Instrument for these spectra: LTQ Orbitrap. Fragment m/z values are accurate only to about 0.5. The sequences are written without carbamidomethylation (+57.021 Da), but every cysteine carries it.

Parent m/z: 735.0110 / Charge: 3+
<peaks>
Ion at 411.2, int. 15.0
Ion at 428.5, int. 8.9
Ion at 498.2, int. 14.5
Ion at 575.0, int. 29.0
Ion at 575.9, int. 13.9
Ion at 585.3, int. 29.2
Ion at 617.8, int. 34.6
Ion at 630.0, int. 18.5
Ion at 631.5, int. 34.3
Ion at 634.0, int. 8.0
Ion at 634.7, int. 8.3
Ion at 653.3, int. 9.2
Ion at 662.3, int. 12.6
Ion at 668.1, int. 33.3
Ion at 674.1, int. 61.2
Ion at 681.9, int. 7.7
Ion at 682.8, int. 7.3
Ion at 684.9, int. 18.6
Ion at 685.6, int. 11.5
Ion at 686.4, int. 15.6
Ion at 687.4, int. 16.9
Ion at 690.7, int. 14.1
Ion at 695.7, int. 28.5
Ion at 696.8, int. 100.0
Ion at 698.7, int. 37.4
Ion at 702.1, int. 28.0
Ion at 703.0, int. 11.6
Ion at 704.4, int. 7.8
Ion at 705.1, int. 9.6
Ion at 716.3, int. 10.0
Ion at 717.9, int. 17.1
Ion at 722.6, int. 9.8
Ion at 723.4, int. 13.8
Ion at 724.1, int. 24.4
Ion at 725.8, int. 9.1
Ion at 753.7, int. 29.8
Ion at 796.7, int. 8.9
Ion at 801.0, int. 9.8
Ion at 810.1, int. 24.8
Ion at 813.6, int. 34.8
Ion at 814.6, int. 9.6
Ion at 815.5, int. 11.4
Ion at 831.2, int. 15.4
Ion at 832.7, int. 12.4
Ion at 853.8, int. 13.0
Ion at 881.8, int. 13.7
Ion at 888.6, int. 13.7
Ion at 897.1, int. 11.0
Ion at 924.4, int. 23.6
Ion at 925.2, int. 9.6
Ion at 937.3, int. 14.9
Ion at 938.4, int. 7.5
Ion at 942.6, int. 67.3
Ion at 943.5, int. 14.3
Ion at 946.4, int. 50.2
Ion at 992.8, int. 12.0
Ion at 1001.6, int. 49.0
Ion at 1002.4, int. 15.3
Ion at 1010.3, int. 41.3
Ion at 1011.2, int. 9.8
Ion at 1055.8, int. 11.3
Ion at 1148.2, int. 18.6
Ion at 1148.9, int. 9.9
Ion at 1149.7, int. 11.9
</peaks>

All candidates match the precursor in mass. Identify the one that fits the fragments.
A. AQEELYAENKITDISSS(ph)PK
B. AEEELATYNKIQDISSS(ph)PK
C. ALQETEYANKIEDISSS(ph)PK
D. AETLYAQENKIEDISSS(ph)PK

The answer is C, ALQETEYANKIEDISSS(ph)PK. b and y ions matched: 12 for A, 15 for B, 20 for C and 16 for D.

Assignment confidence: 85%
Also possible: ALQETEYANKIEDISS(ph)SPK [10%]
Assigned peaks (best match): y8 (942.6) | y16++ (946.4) | y17++ (1010.3) | y6 (698.7) | y7 (813.6) | b13++ (753.7) | y5 (585.3) | b10++ (575.0) | b14++ (810.1) | y12++ (684.9) | y14++ (831.2) | y3 (411.2) | y4 (498.2) | y8 13C (943.5) | y15++ (881.8) | b15++ (853.8) | y9 (1055.8) | b16++ or y16-H3PO4++ (897.1) | b10 (1148.9) | y7 13C (814.6)